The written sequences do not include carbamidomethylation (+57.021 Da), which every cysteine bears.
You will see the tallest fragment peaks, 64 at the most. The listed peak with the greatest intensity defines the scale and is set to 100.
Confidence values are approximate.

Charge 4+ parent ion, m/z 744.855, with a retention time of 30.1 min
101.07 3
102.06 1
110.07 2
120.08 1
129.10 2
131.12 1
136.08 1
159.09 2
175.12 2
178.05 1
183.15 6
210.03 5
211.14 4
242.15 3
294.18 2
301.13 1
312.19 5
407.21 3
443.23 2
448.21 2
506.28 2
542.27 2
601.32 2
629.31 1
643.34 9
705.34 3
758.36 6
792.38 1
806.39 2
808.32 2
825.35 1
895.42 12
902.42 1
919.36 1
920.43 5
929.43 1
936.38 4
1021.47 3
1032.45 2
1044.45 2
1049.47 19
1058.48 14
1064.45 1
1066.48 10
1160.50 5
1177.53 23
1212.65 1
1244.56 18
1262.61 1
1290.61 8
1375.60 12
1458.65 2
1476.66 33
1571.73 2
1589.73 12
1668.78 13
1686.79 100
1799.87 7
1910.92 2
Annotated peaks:
101.07 imm(Q)
102.06 imm(E)
110.07 imm(H)
136.08 imm(Y)
159.09 imm(W)
175.12 y1
183.15 internal LP-CO
211.14 internal LP
242.15 b2
294.18 internal PLT-H2O
301.13 internal YH
312.19 internal PLT
407.21 y3
443.23 internal PLTM
448.21 y7^2
506.28 y4
542.27 b4
629.31 internal PLTMW
643.34 y5
705.34 b5
758.36 y6
792.38 internal PLTMWY
806.39 b6
895.42 y7
902.42 b7-H2O
920.43 b7
1021.47 a8
1049.47 b8
1058.48 y8
1160.50 b9-NH3
1177.53 b9
1244.56 y9
1262.61 a10
1290.61 b10
1375.60 y10
1458.65 y11-H2O
1476.66 y11
1571.73 y12-H2O
1589.73 y12
1668.78 y13-H2O
1686.79 y13
1799.87 y14
1910.92 y15-NH3
Candidates:
- IQYHYTNEQLPLTMWYHDHVMTR (99%)
Theoretical neutral mass: 2975.3847 Da | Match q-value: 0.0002 | Protein match: Twinarginine translocation pathway protein, putative (ACA1_068450, L8HFQ2) | Protein positions: 157-179 | Protein's organism: Acanthamoeba castellanii

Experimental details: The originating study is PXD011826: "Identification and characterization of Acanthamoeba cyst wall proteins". The sample derives from Acanthamoeba castellanii str. Neff. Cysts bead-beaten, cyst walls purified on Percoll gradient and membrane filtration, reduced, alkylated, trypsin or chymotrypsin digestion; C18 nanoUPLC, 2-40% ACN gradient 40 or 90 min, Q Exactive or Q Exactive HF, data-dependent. Protein cleavage by trypsin.